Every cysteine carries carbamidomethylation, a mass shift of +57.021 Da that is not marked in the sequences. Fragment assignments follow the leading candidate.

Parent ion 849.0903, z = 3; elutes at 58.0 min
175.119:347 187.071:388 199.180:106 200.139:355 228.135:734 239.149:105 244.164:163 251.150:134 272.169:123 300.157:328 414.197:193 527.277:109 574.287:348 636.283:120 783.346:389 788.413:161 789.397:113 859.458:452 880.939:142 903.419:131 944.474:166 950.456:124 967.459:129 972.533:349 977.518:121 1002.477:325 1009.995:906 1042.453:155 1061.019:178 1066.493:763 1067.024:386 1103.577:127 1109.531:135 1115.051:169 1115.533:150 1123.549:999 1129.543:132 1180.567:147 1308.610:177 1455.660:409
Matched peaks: y6 788.413, y7 859.458, y8 972.533, y9 1103.577, y15^2 944.474, y16^2 1009.995, y18^2 1123.549, b2 187.071, b3 300.157, b4 414.197, b5 527.277, y18-NH3^2 1115.051
Best candidate: DAINLMQERENQMIAQDRLEK [90%]
Chemical formula: C104H177N33O37S2
Monoisotopic mass: 2544.2425 Da
Mass error: +2.6 ppm
Species: Dreissena polymorpha
Measured neutral mass: 2544.249 Da

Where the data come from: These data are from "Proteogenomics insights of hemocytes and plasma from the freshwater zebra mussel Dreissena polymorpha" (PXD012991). Sample species: Dreissena polymorpha. Digestion enzyme: trypsin. Instrument of acquisition: Q Exactive.